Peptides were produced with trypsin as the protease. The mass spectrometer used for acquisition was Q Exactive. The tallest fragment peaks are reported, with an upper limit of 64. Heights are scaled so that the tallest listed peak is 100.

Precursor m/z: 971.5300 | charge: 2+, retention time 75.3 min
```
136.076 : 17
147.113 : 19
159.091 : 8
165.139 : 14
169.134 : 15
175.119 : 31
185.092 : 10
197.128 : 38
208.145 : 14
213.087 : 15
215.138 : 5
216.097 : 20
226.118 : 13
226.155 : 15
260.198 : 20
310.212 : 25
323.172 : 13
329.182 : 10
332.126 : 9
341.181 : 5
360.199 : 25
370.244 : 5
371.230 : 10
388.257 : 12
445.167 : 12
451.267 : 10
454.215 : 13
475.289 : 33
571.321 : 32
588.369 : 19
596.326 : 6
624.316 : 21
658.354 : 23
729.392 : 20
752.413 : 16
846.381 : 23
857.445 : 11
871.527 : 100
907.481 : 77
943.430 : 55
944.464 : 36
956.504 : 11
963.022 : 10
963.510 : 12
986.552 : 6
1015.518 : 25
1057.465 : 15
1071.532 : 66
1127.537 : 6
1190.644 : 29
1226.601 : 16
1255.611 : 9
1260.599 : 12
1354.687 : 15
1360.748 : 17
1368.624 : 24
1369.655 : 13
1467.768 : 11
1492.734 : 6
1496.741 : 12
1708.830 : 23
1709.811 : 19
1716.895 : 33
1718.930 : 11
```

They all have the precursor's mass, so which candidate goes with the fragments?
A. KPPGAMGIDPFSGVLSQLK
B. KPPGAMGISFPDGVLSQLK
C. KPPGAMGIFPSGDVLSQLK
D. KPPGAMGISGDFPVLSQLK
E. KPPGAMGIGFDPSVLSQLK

KPPGAMGIGFDPSVLSQLK, choice E. A count of matched b and y ions gives 15 for A, 15 for B, 15 for C, 15 for D and 19 for E.

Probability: 0.99
Peaks accounted for: 871.527 y8 | 907.481 y18(2+) | 1071.532 b11 | 1716.895 y17 | 475.289 y4 | 1190.644 y11 | 260.198 y2 | 216.097 int SQ | 588.369 y5 | 147.113 y1 | 1360.748 y13 | 752.413 b8 | 226.155 b2 | 1354.687 b14 | 213.087 int DP | 208.145 b2-H2O | 323.172 int PPGA | 454.215 int PPGAM | 226.118 int PGA | 388.257 y3 | 956.504 b10 | 1467.768 b15 | 371.230 y3-NH3 | 963.022 precursor-NH3(2+) | 451.267 b5 | 329.182 int LSQ | 185.092 int PS | 1255.611 b13 | 986.552 y9 | 370.244 y3-H2O